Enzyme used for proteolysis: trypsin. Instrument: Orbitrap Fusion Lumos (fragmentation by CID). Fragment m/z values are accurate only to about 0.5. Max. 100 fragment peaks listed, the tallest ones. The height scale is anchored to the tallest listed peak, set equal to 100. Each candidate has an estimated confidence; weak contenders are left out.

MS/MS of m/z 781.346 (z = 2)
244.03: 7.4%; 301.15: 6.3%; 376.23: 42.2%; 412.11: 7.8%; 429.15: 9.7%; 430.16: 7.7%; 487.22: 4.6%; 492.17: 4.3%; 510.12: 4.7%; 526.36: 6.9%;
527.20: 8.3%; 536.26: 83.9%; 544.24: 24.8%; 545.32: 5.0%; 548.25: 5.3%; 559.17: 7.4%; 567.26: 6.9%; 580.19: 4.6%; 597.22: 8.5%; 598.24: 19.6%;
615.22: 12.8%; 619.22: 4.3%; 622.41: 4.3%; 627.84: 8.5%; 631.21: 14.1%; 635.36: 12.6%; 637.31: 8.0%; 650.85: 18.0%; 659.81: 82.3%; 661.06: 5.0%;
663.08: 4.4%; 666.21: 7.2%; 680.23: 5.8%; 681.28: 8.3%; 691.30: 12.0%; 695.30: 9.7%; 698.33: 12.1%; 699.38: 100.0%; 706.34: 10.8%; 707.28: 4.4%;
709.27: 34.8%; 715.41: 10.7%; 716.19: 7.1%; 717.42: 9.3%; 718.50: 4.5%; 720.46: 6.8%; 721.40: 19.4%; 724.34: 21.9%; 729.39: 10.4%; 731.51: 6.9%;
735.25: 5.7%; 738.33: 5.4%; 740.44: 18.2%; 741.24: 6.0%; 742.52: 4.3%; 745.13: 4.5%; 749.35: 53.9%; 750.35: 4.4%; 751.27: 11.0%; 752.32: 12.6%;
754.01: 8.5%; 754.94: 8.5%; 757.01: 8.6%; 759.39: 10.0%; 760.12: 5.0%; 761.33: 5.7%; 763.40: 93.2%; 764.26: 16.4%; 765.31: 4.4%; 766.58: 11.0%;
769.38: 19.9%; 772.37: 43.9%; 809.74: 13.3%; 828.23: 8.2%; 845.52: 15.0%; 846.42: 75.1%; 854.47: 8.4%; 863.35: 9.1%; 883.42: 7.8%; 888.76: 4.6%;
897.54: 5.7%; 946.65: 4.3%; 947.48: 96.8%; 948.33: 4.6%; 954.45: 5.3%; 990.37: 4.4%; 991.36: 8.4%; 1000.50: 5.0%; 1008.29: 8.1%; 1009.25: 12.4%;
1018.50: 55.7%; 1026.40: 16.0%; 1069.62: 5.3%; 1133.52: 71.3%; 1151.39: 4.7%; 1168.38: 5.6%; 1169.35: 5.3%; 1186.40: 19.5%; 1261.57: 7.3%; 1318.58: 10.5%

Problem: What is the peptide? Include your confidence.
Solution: NEGQDATM(ox)YC(cam)K(tmt) (confident)

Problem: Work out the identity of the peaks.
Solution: b2+ 244.03; b3+ 301.15; y1+ 376.23; b4-NH3+ 412.11; b4+ 429.15; b5-NH3+ 527.20; y2+ 536.26; b5+ 544.24; b5+ iso1 545.32; y7++ 567.26; b6-H2O+ 597.22; b6-NH3+ 598.24; b6+ 615.22; y8++ 631.21; y9++ 659.81; y3-H2O+ 681.28; b7-H2O+ 698.33; y3+ 699.38; y10++ 724.34; p-H2O++ 772.37; y4+ 846.42; b8+ 863.35; y5+ 947.48; y5+ iso1 948.33; y6-H2O+ 1000.50; b9-H2O+ 1008.29; y6+ 1018.50; b9+ 1026.40; y7+ 1133.52; b10-H2O+ 1168.38; b10+ 1186.40; y8+ 1261.57; y9+ 1318.58

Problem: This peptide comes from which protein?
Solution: Neuroplastin (NPTN, Q9Y639), residues 250 to 260.

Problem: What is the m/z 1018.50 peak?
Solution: The ion y6+ gives the peak at m/z 1018.50; it corresponds to the last 6 residues (ATMYCK), charge 1+.

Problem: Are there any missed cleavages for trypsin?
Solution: Missed sites: 0.

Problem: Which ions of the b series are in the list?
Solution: b2, b3, b4, b5, b6, b8, b9 and b10.